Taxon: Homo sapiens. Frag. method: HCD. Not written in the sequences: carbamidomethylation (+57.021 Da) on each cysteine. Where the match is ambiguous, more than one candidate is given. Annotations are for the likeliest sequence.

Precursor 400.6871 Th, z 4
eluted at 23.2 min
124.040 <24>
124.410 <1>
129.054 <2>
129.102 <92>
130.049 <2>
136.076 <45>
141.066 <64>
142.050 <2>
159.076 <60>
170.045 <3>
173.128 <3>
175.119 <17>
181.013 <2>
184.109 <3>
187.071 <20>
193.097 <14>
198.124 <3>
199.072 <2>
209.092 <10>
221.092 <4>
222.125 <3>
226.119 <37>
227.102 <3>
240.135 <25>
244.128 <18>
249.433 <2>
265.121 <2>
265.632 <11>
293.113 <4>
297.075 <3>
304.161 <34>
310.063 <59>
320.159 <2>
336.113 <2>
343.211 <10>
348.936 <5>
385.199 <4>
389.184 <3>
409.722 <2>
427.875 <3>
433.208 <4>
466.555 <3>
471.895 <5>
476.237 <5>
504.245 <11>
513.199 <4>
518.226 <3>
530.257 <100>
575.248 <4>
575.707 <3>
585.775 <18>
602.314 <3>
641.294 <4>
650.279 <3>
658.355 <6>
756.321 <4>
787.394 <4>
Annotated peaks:
- y1, 175.12
- y2, 304.16
- y3, 433.21
- y4, 530.26
- y4^2, 265.63
- y5, 658.36
- y6, 787.39
- y8^2, 504.25
- y9^2, 585.78
- y11^3, 471.90
- b2, 187.07
- b6, 650.28
- y6-H2O^2, 385.20
- b5-H2O, 575.25
- a2, 159.08
- YG-CO internal, 193.10
- PE-H2O internal, 209.09
- YG internal, 221.09
- PE internal, 227.10
- DK internal, 244.13
- YE internal, 293.11
- YGYE internal, 513.20
- Imm-Y, 136.08
Peptide: GEDKYGYEKPEER - very high, 99%
Calculated mass: 1598.7213 Da
Precursor mass error: -1.2 ppm
Intensity explained: 51%
Cleavages seen: 10 of 12
From protein: Ubiquitin-conjugating enzyme E2 G1 (UBE2G1, P62253)
Organism: Homo sapiens
Stretches of unproven order: G1-E2, D3-K4